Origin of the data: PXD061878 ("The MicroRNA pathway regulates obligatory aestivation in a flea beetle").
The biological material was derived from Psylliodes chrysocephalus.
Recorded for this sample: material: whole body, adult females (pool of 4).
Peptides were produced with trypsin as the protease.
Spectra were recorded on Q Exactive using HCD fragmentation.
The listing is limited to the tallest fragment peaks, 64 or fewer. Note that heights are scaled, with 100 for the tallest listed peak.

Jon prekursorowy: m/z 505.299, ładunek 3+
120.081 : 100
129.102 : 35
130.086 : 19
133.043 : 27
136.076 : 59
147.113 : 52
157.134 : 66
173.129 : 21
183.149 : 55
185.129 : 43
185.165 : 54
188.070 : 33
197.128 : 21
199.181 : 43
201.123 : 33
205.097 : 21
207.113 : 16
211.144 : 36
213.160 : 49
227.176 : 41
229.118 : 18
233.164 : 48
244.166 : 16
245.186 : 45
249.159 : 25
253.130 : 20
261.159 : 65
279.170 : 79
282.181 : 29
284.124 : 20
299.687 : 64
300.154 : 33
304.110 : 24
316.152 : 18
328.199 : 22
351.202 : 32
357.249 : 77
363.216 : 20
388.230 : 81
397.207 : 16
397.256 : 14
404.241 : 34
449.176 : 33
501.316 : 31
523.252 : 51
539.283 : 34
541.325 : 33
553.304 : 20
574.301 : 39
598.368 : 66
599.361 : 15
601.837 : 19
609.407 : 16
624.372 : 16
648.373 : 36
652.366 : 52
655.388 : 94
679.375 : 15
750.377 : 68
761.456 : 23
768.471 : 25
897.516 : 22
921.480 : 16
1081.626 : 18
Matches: {"LVVPLAC[+57.0215]LYQPIK": "99%"}
Mods: carbamidomethylation on C7 | Molecular formula: C72H120N16O17S | Calculated monoisotopic mass: 1512.8738 Da | Explained intensity: 21% | Cleavages seen: 8 of 12 | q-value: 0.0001 | Measured neutral mass: 1512.875 Da | Order not fixed by the main ion series: L1-V2, L5-A6, Y9-Q10, P11-I12
Peaks accounted for: {"y1-18": 129.102, "y1-17": 130.086, "Imm-C(cam)": 133.043, "Imm-Y": 136.076, "y1": 147.113, "a2": 185.165, "b2": 213.160, "y3": 357.249, "y9^2": 553.304, "y10^2": 601.837, "y5": 648.373, "y6": 761.456, "y7": 921.480}